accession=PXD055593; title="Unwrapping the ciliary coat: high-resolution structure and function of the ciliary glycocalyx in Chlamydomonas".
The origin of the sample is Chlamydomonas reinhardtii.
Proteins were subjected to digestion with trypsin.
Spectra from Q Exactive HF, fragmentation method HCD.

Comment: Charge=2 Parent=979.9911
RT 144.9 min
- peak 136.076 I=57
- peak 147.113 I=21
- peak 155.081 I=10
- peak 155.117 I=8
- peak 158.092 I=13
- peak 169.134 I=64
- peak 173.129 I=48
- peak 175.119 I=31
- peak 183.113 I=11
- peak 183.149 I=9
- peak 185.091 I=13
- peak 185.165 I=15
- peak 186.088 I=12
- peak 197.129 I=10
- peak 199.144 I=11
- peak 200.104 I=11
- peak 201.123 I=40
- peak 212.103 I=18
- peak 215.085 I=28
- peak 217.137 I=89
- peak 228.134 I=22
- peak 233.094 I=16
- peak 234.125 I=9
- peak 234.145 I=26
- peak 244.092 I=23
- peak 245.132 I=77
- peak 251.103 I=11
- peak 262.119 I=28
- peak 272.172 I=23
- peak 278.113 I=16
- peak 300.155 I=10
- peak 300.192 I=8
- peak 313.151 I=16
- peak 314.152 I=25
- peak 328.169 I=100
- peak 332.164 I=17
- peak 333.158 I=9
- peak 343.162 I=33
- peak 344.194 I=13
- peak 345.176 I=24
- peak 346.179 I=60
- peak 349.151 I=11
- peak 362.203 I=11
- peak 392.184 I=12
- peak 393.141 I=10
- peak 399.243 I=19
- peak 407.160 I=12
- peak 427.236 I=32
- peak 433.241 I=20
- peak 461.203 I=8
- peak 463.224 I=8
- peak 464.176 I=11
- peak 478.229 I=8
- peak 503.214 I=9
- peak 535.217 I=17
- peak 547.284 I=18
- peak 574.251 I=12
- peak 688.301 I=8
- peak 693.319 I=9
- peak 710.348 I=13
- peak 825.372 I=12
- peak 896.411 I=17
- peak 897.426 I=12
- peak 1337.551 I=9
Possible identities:
- LMTVVQDYLADYNAQSK (confident)
Mods: none | Formula: C86H135N21O29S | Calculated mass: 1957.9455 Da | Intensity explained: 72% | Bond coverage: 10 of 16 | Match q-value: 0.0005 | Taxon: Chlamydomonas reinhardtii | Precursor neutral mass: 1957.968 Da
Fragment matches: 136.076 [immonium Y]; 147.113 [y1]; 158.092 [int. NA-CO]; 173.129 [int. TV-CO]; 183.113 [int. TV-H2O]; 186.088 [int. NA]; 199.144 [int. VV]; 200.104 [int. AQ]; 201.123 [int. TV]; 215.085 [int. MT-H2O]; 217.137 [a2]; 228.134 [int. VQ]; 233.094 [int. MT]; 234.145 [y2]; 244.092 [int. QD]; 245.132 [b2]; 278.113 [int. YN]; 300.155 [int. LAD]; 300.192 [int. TVV]; 314.152 [int. MTV-H2O]; 328.169 [b3-H2O]; 332.164 [int. MTV]; 343.162 [int. VQD]; 344.194 [y3-H2O]; 345.176 [y3-NH3]; 346.179 [b3]; 349.151 [int. YNA]; 362.203 [y3]; 392.184 [int. DYL]; 393.141 [int. DYN]; 407.160 [int. QDY]; 427.236 [b4-H2O]; 433.241 [y4]; 464.176 [int. ADYN]; 547.284 [y5]; 693.319 [y6-NH3]; 710.348 [y6]; 825.372 [y7]; 896.411 [y8]